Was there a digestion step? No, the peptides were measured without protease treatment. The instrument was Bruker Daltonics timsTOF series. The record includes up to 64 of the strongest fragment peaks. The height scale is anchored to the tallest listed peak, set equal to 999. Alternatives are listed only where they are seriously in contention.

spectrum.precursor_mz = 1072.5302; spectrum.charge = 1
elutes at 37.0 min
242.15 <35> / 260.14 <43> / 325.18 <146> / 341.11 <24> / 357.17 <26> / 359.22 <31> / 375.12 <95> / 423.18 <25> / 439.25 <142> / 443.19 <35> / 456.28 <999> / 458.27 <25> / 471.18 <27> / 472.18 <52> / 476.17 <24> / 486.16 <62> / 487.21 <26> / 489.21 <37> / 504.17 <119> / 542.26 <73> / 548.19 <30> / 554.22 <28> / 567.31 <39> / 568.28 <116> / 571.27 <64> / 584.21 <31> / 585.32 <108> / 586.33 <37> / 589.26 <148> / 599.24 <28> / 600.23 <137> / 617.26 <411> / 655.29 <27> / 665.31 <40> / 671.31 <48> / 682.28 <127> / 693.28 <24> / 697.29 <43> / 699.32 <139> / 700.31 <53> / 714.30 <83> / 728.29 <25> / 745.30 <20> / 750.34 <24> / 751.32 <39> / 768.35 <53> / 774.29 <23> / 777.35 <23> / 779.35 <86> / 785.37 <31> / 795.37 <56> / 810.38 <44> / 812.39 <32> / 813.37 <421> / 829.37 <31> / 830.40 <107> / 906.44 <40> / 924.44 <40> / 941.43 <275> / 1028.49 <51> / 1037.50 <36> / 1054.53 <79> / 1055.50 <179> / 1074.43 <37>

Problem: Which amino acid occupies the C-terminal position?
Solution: L/I, leucine or isoleucine.

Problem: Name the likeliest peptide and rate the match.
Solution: IEMNEPVQL
Certainty: firm
Competing matches: none close

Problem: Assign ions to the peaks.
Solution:
359.22  y3+
456.28  y4+
585.32  y5+
830.40  y7+
617.26  b5+
714.30  b6+
813.37  b7+
941.43  b8+
242.15  y2-H2O+
439.25  y4-NH3+
567.31  y5-H2O+
812.39  y7-H2O+
471.18  b4-NH3+
599.24  b5-H2O+
600.23  b5-NH3+
795.37  b7-H2O+
589.26  a5+
785.37  a7+
1055.50  precursor-NH3+
325.18  internal PVQ
375.12  internal EMN
472.18  internal MNEP
504.17  internal EMNE

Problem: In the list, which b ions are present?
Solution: b5, b6, b7 and b8.

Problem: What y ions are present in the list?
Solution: y3, y4, y5 and y7.

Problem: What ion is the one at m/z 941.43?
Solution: m/z 941.43 is labelled b8+, which refers to the first 8 residues (IEMNEPVQ), charge 1+.

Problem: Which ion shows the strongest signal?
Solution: The peak at m/z 456.28 is assigned to y4+, which represents the last 4 residues (PVQL), charge 1+.